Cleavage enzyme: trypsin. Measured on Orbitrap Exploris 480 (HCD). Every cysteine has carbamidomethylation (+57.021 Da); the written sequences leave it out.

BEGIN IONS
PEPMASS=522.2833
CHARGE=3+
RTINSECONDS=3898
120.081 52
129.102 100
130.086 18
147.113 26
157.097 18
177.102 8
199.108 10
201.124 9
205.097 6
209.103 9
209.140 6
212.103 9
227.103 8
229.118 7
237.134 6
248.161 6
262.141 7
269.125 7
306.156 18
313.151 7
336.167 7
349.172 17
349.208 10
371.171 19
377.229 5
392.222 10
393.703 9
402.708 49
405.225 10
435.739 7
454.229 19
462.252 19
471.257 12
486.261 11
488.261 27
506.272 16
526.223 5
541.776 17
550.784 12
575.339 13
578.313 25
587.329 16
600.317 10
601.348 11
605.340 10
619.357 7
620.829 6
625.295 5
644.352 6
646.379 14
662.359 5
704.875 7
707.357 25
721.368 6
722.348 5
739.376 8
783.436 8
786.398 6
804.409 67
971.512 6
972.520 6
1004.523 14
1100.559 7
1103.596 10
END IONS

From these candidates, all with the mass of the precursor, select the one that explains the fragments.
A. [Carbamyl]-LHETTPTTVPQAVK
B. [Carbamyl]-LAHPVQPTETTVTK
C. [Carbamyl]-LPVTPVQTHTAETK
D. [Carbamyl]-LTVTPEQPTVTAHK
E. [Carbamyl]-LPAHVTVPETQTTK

E
Matching the b and y ions to the spectrum gives 7 for A, 7 for B, 4 for C, 3 for D and 13 for E.

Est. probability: 0.90
Peak annotations:
  129.10 a1
  130.09 y1-NH3
  147.11 y1
  157.10 b1
  199.11 int PE-CO
  201.12 int VT
  209.10 int AH
  209.14 int HV-CO
  227.10 int PE
  237.13 int HV
  248.16 y2
  306.16 int PAH
  349.21 y3
  393.70 y7-H2O 2+
  402.71 y7 2+
  405.23 int PAHV
  506.27 int PAHVT
  578.31 y5
  605.34 int PAHVTV
  620.83 y11 2+
  644.35 b6-H2O
  662.36 b6
  704.88 y13 2+
  707.36 y6
  786.40 y7-H2O
  804.41 y7
  1004.52 y9
  1103.60 y10